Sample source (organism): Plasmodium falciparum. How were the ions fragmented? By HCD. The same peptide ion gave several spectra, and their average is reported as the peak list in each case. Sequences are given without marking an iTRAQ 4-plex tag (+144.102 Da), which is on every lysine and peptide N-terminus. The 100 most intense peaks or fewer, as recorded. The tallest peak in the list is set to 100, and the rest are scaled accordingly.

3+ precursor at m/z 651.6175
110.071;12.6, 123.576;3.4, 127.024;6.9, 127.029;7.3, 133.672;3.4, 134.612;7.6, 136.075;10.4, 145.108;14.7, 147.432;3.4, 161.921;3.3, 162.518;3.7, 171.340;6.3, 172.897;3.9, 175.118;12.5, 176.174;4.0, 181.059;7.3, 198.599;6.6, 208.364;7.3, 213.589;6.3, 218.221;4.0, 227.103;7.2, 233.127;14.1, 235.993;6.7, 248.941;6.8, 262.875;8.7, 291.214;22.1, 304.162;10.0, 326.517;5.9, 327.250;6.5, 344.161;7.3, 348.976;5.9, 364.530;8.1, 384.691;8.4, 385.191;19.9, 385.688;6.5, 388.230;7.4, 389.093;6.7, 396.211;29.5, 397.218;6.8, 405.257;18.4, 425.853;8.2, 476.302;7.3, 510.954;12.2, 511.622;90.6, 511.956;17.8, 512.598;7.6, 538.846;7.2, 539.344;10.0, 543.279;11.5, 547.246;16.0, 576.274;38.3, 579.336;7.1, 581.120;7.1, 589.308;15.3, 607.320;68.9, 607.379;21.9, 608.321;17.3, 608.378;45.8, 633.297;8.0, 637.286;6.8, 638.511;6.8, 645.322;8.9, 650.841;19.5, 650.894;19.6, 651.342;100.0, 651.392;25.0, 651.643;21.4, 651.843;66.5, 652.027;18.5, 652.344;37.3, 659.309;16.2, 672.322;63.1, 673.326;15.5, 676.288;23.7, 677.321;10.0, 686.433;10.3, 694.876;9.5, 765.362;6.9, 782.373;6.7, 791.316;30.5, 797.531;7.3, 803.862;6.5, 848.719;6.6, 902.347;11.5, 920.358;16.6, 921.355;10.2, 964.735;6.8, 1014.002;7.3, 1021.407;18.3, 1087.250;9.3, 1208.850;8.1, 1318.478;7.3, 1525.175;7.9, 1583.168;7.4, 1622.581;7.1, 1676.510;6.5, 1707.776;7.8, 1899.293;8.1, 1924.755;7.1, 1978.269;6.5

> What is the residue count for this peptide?
Residues: 14.

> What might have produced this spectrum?
* NHFEPYTEDENEER, probability 99%

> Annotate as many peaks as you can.
175.118 [y1], 304.162 [y2], 547.246 [y4], 676.288 [y5], 791.316 [y6], 920.358 [y7], 1021.407 [y8], 396.211 [b2], 543.279 [b3], 672.322 [b4], 385.191 [b5 2+], 902.347 [y7-H2O], 110.071 [Imm-H], 136.075 [Imm-Y], 145.108 [whole tag], 385.688 [b5 2+ isotope], 397.218 [b2 isotope], 673.326 [b4 isotope], 921.355 [y7 isotope]